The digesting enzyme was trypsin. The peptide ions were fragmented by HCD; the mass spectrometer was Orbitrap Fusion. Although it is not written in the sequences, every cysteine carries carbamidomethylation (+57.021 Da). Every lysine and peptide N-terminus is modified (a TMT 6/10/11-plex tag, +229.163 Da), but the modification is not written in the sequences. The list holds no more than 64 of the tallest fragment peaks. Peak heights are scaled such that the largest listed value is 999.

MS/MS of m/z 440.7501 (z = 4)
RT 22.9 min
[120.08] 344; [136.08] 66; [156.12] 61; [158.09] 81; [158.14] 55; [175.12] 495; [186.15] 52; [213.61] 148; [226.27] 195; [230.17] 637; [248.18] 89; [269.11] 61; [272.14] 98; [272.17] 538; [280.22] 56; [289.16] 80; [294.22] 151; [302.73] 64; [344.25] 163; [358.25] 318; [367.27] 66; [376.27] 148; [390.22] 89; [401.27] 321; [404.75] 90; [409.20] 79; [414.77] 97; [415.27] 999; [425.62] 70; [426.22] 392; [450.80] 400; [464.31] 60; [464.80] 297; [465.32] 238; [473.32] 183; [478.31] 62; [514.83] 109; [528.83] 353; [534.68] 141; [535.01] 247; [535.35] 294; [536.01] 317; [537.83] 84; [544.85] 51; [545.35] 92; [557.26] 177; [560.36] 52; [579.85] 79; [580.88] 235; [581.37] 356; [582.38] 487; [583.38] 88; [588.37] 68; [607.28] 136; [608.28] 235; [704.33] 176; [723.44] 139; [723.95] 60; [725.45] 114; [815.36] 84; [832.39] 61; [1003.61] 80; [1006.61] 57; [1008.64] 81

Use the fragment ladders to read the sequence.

Neutral mass 1758.971 Da (precursor m/z 440.7501, 4+).

y series, read from the C-terminus, beginning at water plus a proton (19.018):
y1 175.12: +156.10 = R
y2 289.16: +114.04 = N
y3 426.22: +137.06 = H
y4 557.26: +131.04 = M
y5 704.33: +147.07 = F
y6 832.39: +128.06 = Q
Difference between MH+ and the last y ion: 927.59 = a gap of unknown composition

That gives {927.59}QFMHNR; these steps do not settle the rest.

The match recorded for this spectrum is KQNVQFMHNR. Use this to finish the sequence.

927.59 = (+229.16)-K(+229.16)QNV (calculated 927.591)
Peptide mass: 1758.972 Da (calculated).

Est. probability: 0.99
Interpreted peaks: immonium F = 120.08, y1-NH3+ = 158.09, y1+ = 175.12, y3++ = 213.61, tag ion = 230.17, y2-NH3+ = 272.14, y2+ = 289.16, b1++ = 294.22, b2++ = 358.25, y3-NH3+ = 409.20, b3++ = 415.27, y3+ = 426.22, b4++ = 464.80, b5++ = 528.83, y4+ = 557.26, y5+ = 704.33, y6-NH3+ = 815.36, y6+ = 832.39